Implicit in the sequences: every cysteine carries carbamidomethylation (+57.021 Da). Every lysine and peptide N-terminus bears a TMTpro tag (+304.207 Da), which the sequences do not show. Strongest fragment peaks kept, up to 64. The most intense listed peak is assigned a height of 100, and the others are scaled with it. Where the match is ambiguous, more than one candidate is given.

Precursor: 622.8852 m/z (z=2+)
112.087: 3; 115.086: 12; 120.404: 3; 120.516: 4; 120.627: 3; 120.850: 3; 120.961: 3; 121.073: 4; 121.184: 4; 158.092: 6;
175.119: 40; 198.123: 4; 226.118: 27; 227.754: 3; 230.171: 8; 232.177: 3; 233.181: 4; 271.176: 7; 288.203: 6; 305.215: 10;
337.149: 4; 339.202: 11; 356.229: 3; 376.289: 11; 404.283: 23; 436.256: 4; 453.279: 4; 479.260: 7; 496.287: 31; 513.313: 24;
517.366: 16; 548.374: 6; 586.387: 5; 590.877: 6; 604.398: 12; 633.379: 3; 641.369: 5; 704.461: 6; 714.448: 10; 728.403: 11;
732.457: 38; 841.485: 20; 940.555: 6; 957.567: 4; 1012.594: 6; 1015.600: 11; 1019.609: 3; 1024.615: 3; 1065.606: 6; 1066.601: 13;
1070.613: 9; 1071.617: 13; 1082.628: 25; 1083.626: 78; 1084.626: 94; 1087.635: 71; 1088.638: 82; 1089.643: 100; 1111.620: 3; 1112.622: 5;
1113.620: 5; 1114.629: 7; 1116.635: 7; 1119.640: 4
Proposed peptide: VLSQPQLR (prob. 99%)
Chemical formula: C49[13C]7H98N14[15N]2O15 | Error: -1.2 ppm | Intensity explained: 31% | Backbone bonds with an ion: 6 of 7 | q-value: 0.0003 | From protein: Vacuolar protein sorting-associated protein 52 homolog (VPS52, Q8N1B4) | Residues the ladder does not order: P5-Q6
Identified fragments: 175.12 [y1+]; 732.46 [b4+]; 496.29 [y4-NH3+]; 513.31 [y4+]; 404.28 [b1+]; 841.49 [y7+]; 517.37 [b2+]; 604.40 [b3+]; 728.40 [y6+]; 376.29 [a1+]; 339.20 [PQL internal]; 305.22 [tag ion]; 714.45 [b4-H2O+]; 271.18 [y2-NH3+]; 704.46 [a4+]; 158.09 [y1-NH3+]; 288.20 [y2+]; 641.37 [y5+]; 586.39 [b3-H2O+]; 957.57 [b6+]; 112.09 [R-NH3 immonium]

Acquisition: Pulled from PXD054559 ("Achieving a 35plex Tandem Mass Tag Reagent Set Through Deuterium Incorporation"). organism=Homo sapiens. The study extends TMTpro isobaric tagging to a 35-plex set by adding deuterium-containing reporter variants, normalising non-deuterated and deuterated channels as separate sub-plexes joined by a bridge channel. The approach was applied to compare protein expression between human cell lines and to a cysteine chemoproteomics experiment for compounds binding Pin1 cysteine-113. Sample details: material: cells. Proteins were proteolysed with trypsin. Method used for fragmentation: HCD.